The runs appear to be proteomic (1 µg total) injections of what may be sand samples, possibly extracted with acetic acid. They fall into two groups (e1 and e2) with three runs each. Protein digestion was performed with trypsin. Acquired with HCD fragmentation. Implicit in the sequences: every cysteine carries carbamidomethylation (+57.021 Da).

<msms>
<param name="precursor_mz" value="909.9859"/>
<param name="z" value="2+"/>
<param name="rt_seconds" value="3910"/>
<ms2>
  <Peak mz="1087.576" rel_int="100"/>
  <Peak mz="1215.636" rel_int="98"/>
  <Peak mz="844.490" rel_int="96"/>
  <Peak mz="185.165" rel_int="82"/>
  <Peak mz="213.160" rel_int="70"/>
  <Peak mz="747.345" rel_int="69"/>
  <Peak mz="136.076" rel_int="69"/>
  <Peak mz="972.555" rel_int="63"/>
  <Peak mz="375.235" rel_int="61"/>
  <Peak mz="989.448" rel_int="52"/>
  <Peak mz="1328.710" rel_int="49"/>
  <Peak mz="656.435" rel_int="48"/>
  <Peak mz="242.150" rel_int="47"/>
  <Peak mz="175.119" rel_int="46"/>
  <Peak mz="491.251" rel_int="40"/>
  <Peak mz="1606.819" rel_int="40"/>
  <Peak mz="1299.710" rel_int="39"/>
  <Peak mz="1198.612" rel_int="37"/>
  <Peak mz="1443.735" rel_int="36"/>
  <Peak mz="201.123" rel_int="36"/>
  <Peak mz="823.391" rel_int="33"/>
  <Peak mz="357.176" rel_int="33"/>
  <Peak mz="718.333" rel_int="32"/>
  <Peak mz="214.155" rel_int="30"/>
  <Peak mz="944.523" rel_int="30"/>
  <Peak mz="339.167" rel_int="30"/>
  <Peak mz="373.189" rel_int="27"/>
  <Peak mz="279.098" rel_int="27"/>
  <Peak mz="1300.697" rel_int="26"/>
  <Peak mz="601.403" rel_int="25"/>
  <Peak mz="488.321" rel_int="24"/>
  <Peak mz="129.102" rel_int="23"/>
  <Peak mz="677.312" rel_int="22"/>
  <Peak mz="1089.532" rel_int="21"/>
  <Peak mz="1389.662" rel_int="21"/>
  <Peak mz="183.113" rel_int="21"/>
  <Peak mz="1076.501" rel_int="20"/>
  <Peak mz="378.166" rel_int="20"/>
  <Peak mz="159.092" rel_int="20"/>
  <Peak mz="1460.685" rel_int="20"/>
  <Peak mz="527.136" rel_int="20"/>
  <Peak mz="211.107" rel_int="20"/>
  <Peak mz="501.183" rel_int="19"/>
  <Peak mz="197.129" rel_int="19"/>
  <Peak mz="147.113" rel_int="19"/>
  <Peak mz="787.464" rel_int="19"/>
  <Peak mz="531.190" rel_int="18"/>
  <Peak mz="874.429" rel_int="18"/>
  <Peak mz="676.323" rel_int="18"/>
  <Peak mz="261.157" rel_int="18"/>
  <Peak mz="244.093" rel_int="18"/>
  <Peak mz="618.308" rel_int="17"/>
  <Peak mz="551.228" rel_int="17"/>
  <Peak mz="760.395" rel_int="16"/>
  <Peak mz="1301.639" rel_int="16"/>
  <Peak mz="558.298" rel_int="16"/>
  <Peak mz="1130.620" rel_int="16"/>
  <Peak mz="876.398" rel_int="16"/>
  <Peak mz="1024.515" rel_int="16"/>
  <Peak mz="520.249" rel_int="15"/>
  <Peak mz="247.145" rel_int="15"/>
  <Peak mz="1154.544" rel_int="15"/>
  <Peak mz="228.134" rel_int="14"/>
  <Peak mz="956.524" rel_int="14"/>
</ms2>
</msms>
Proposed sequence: LVYDLQDQGGELLSLR
Match confidence: secure, 99%
Alternative assignments: none found
PTMs: none
Chemical formula: C80H131N21O27
Monoisotopic mass: 1817.9523 Da
Share of listed intensity explained: 58%
Cleavages seen: 13 of 15
Order taken from the database: L1-V2, S14-L15
Marked peaks:
- 175.119: y1
- 375.235: y3
- 488.321: y4
- 601.403: y5
- 787.464: y7
- 844.490: y8
- 972.555: y9
- 1087.576: y10
- 1215.636: y11
- 1328.710: y12
- 1443.735: y13
- 1606.819: y14
- 213.160: b2
- 491.251: b4
- 1089.532: b10
- 1198.612: y11-NH3
- 185.165: a2
- 183.113: int LS-H2O
- 201.123: int LS
- 214.155: int LQ-CO
- 242.150: int LQ
- 244.093: int QD
- 279.098: int YD
- 357.176: int DLQ
- 378.166: int VYD
- 136.076: Imm-Y